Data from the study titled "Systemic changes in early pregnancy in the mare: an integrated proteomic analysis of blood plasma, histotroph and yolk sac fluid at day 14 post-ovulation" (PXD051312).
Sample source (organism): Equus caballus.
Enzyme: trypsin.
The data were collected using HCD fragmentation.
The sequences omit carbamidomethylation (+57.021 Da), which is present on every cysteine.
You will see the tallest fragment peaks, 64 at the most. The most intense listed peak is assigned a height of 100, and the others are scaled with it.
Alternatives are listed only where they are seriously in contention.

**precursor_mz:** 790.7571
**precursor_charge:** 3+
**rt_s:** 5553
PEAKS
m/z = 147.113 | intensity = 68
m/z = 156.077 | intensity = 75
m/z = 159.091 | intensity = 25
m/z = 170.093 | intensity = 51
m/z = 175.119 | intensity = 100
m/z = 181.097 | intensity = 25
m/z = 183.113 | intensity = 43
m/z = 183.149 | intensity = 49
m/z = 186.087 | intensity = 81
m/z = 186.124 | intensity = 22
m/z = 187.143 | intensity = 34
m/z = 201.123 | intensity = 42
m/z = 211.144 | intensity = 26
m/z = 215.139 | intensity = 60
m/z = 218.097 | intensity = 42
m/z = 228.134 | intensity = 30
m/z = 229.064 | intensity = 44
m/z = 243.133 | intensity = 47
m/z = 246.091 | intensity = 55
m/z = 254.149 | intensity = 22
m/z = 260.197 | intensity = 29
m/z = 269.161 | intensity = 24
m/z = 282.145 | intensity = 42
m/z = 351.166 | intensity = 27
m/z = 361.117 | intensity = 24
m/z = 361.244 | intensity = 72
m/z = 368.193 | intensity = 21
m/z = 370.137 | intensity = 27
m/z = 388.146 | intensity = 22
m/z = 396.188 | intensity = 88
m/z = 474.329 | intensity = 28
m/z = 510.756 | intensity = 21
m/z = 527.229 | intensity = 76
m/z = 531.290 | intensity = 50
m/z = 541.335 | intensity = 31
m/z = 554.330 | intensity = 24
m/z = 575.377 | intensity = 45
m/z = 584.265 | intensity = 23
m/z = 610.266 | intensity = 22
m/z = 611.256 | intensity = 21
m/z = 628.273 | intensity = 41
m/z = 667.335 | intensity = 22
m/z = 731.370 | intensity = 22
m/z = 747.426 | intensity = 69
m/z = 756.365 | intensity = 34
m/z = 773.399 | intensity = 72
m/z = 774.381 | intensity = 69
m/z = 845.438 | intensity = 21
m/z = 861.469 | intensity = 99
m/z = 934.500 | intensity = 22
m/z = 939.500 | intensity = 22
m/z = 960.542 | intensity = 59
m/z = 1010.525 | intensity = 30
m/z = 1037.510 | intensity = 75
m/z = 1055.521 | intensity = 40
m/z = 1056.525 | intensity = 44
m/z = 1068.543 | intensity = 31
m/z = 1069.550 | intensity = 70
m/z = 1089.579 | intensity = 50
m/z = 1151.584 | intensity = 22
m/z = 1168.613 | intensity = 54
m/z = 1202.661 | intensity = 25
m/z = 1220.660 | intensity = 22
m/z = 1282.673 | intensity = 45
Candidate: [Gln->pyro-Glu]-QVANMTKPTTIIEVNGDTITIK, 99%
Theoretical neutral mass: 2369.2512 Da
Mass error: -0.7 ppm
Share of listed intensity explained: 56%
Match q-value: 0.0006
Precursor neutral mass: 2369.249 Da
Order not fixed by the main ion series: Q1-A3, P8-T10, G16-D17
Interpreted peaks: 147.113 is y1 | 183.113 is a2 | 186.087 is internal-AN | 187.143 is internal-TI-CO | 215.139 is internal-TI | 218.097 is internal-NM-CO | 243.133 is internal-IE | 246.091 is internal-NM | 254.149 is a3 | 260.197 is y2 | 282.145 is b3 | 361.244 is y3 | 368.193 is a4 | 388.146 is internal-NGDT | 396.188 is b4 | 474.329 is y4 | 527.229 is b5 | 575.377 is y5 | 610.266 is b6-H2O | 628.273 is b6 | 747.426 is y7 | 756.365 is b7 | 861.469 is y8 | 960.542 is y9 | 1037.510 is b10-H2O | 1055.521 is b10 | 1056.525 is b10 iso1 | 1089.579 is y10 | 1151.584 is b11-NH3 | 1168.613 is b11 | 1202.661 is y11